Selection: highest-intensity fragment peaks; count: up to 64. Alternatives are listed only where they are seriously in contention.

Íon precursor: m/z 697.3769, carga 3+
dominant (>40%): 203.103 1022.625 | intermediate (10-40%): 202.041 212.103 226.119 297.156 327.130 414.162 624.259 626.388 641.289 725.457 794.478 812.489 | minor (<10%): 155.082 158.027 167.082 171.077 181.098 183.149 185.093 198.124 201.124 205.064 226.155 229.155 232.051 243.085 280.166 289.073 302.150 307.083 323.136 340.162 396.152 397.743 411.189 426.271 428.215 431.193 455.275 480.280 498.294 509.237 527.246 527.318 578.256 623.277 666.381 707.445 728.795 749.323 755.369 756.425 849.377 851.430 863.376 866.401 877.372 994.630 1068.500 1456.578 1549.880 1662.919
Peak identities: 203.10: y2 +PS, 428.22: y4 +PQ, 1068.50: y10, 226.16: b2 +KP, 426.27: b4 +TV, 527.32: b5 +T, 626.39: b6 +V, 725.46: b7 +V, 812.49: b8 +S, 455.28: b9++ +P, 1022.63: b10 +L, 1662.92: b16, 185.09: y2-H2O, 411.19: y4-NH3, 707.45: b7-H2O, 794.48: b8-H2O, 397.74: b8-H2O++, 994.63: a10, 198.12: internal PQ-CO, 201.12: internal TV, 212.10: internal PN, 226.12: internal PQ, 327.13: internal PND, 340.16: internal NPQ, 414.16: internal PNDS, 498.29: internal PTVTV, 527.25: internal PNDSI, 641.29: internal PNDSIN
Top hit: KPTVTVVSPLPNDSINPQPS 99%
Modified residues: none; Elemental formula: C92H152N24O31; Bond coverage: 10 of 19; Protein: Protein EVI2B (Evi2b, Q8VD58); Location: 354-373; Species: Mus musculus; Measured neutral mass: 2089.109 Da; Residues whose order the peaks leave open: K1-P2, T3-V4, P11-N16, P17-Q18, P19-S20

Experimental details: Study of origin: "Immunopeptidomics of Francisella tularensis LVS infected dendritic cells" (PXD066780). No protease digestion was performed before the peptides were measured. Instrument for these spectra: Q Exactive.